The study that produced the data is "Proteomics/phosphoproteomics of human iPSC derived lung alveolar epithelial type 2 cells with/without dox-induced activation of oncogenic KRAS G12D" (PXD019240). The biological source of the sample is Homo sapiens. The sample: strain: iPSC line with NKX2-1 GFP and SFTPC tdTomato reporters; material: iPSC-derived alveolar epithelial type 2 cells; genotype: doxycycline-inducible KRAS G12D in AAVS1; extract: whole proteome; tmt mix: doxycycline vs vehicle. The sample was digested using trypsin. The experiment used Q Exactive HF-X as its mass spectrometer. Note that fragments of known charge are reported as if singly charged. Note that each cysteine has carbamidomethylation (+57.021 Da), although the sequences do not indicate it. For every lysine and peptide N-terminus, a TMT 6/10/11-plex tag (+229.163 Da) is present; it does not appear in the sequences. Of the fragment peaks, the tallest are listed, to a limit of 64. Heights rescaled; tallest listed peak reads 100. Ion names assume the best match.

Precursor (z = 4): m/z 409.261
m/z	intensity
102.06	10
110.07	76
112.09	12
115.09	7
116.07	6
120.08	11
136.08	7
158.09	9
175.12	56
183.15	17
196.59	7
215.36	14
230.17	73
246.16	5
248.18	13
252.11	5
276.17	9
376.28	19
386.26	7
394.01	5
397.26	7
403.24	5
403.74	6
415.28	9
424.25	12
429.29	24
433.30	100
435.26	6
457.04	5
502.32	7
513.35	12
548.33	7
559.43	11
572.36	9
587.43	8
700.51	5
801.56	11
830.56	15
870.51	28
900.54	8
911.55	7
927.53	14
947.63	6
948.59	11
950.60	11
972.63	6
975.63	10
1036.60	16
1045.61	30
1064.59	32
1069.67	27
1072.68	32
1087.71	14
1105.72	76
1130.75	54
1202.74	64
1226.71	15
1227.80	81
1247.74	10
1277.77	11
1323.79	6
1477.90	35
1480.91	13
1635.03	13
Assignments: y1 at 376.28; y2 at 433.30; y3 at 548.33; y5++ at 403.24; b1 at 587.43; b2 at 700.51; b3++ at 415.28; a1 at 559.43; a3 at 801.56; immonium E at 102.06; immonium R-NH3 at 112.09; whole tag at 230.17
What it could be:
  KIETRDGK, 99%
Elemental formula: C63[13C]12H131N16[15N]3O20
Share of listed intensity explained: 21%
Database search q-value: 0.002
From protein: Keratin, type II cytoskeletal 8 (KRT8, P05787)
Location: 465-472
Order taken from the database: T4-R5